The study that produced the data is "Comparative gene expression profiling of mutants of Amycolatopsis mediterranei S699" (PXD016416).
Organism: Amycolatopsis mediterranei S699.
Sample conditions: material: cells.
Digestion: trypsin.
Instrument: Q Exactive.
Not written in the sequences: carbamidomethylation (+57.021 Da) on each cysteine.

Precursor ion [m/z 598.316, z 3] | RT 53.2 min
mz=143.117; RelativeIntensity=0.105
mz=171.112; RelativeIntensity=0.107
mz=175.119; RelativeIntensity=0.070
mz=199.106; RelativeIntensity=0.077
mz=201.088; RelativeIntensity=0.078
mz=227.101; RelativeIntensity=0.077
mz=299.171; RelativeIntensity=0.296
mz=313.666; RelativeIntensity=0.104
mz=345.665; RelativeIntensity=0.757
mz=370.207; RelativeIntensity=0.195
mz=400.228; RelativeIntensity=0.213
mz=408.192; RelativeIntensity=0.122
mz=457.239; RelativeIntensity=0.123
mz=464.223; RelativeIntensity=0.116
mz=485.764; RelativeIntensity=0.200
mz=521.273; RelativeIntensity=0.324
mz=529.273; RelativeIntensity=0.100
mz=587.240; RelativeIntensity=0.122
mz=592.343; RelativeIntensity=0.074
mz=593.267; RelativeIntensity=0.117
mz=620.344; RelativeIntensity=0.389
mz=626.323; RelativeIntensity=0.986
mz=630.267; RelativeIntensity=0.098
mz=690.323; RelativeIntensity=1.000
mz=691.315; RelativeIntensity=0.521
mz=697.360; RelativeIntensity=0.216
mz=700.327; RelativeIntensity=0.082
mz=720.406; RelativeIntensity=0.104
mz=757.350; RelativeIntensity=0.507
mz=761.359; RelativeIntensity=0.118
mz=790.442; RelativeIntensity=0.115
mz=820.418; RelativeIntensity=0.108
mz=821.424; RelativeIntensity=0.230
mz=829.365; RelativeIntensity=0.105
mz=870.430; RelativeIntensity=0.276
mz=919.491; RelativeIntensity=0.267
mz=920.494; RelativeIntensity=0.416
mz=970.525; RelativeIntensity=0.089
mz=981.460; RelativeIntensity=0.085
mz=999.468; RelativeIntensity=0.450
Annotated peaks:
mz,ion
175.119,y1
313.666,y6-CH4SO 2+
345.665,y6 2+
400.228,y4-CH4SO
408.192,int(PFY)
464.223,y4
521.273,int(PFYL)
529.273,y5-CH4SO
593.267,y5
620.344,b5
626.323,y6-CH4SO
690.323,y6
697.360,y7-CH4SO
761.359,y7
790.442,b7
919.491,b8
Top candidate: VPFYLVAELAPEM(+15.99)AAR
How sure: 0.99
Next best: none found
PTMs: oxidation on M13
Chemical formula: C83H129N19O23S
Theoretical neutral mass: 1791.9229 Da
Intensity explained: 53%
Cleavages seen: 8 of 15
Species: Amycolatopsis mediterranei
Residues the ladder does not order: V1-L5, V6-A7, M13-A15